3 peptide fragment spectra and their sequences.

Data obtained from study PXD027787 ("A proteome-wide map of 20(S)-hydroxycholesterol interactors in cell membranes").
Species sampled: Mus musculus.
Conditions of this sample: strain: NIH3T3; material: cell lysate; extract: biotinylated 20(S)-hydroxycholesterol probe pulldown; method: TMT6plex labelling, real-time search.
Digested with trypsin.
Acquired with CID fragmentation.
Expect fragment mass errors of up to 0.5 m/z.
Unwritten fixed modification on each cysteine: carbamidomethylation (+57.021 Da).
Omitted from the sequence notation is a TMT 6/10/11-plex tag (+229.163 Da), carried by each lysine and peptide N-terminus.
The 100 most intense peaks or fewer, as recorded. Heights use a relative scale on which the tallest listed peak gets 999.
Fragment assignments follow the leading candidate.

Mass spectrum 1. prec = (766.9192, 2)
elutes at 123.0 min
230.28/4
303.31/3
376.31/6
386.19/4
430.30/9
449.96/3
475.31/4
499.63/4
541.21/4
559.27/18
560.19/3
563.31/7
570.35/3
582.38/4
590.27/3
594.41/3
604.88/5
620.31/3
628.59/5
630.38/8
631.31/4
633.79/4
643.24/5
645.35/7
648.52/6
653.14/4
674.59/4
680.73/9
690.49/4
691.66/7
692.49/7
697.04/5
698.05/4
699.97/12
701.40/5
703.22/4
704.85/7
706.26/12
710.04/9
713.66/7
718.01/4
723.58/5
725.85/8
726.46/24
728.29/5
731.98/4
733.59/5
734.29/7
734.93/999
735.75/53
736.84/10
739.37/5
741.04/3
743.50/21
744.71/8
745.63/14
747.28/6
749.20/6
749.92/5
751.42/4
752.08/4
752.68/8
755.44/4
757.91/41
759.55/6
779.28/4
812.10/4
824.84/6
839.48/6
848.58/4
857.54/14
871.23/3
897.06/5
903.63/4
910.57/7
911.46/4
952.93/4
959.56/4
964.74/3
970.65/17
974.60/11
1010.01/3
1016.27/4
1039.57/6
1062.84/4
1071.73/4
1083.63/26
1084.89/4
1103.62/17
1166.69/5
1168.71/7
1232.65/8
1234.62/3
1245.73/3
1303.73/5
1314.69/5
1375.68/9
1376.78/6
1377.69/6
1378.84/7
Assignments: b5-17 (726.46), b5 (743.50), precursor-18^2 (757.91), b8 (1083.63)
Hits:
1) AEEALNLLM(+15.99)QR [90%]
Elemental formula: C62[13C]4H114N17[15N]O21S | Calculated monoisotopic mass: 1531.8231 Da | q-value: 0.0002

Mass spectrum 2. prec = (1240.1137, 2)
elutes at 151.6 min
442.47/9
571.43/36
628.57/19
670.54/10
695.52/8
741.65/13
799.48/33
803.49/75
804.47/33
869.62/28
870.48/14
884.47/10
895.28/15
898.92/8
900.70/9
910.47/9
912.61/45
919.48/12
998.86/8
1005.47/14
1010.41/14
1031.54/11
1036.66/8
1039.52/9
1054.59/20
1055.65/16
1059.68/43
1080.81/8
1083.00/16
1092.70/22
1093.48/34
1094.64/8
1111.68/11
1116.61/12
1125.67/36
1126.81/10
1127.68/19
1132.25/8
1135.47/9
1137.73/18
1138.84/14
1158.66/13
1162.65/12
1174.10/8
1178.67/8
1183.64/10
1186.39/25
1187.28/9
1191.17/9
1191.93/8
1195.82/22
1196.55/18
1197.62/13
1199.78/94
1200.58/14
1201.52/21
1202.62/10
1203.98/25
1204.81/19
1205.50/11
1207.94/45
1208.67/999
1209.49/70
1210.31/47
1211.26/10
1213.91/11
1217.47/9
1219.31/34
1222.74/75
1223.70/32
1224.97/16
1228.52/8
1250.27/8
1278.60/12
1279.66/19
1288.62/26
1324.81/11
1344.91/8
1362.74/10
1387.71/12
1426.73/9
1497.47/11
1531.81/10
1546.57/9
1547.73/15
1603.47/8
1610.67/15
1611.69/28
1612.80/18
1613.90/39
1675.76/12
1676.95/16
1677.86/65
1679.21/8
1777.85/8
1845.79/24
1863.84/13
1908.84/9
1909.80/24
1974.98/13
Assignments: b3 (571.43), y6 (803.49), y6 13C (804.47), b6 (869.62), b6 13C (870.48), y9 (1092.70), b9 (1201.52), b9 13C (1202.62), b14-17 (1845.79)
Hits:
1) LVEGLQGQM(+15.99)WSSDWAEELR [90%]
Elemental formula: C106[13C]4H168N27[15N]O35S | Calculated monoisotopic mass: 2478.2052 Da | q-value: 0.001

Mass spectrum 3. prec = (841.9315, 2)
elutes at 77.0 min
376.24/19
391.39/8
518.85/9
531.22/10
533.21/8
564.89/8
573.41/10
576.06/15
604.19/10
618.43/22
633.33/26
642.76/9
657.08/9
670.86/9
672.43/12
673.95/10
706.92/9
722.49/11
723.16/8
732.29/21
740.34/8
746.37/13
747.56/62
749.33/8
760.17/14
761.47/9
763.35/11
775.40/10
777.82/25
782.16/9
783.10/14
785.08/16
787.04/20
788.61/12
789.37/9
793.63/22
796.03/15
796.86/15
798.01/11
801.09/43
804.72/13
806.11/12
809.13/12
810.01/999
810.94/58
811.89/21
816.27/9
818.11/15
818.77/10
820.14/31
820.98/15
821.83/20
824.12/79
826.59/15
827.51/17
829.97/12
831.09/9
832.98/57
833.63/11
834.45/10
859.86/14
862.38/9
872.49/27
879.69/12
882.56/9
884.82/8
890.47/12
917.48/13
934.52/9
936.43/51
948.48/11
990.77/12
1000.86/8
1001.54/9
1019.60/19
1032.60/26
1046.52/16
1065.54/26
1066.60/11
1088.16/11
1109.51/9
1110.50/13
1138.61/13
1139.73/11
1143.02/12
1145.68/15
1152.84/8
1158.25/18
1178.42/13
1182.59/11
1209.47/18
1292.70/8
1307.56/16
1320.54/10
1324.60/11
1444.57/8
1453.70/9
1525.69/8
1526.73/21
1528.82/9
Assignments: y3 (618.43), y4 (747.56), precursor-18^2 (832.98), b6 (936.43), b7 (1065.54), b7 13C (1066.60)
Hits:
1) EDVTM(+15.99)DEIEK [90%]
Elemental formula: C65[13C]8H121N13[15N]2O27S | Calculated monoisotopic mass: 1681.8486 Da | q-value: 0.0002